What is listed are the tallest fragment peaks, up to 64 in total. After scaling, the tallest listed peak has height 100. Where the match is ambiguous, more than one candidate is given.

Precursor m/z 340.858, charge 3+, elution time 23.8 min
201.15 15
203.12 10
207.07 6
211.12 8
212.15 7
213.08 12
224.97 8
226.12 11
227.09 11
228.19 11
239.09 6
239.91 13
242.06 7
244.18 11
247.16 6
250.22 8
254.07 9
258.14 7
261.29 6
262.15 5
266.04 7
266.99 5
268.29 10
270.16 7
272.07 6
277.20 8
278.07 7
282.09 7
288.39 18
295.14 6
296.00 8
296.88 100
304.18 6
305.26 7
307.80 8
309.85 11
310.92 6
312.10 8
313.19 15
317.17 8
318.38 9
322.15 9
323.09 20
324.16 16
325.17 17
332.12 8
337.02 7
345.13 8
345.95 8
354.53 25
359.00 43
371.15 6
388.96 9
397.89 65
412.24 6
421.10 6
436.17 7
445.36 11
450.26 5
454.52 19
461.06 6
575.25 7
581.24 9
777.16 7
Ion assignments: y2 +FR = 322.15, y3^2 +R = 239.91, y4^2 +N = 296.88, y5^2 +D = 354.53, y6^2 +S = 397.89, y7^2 +I = 454.52, y7-H2O^2 = 445.36
Match: LISDNRFR (prob. 0.99)
Formula: C44H73N15O13 | Monoisotopic mass: 1019.5512 Da | Explained intensity: 32% | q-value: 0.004 | From protein: Uncharacterized protein YxbC (yxbC, P46327) | Protein's organism: Bacillus subtilis | Precursor neutral mass: 1019.552 Da

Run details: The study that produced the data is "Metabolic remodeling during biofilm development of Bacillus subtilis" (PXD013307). Material from Bacillus subtilis subsp. subtilis NCIB 3610 = ATCC 6051 = DSM 10 was analysed. Recorded for this sample: strain: NCIB 3610; material: pellicle biofilm cells; time: 32 h. The digest was prepared with trypsin. Spectra were acquired by HCD fragmentation. Fragments were measured at unit resolution, so match them within 0.5 m/z.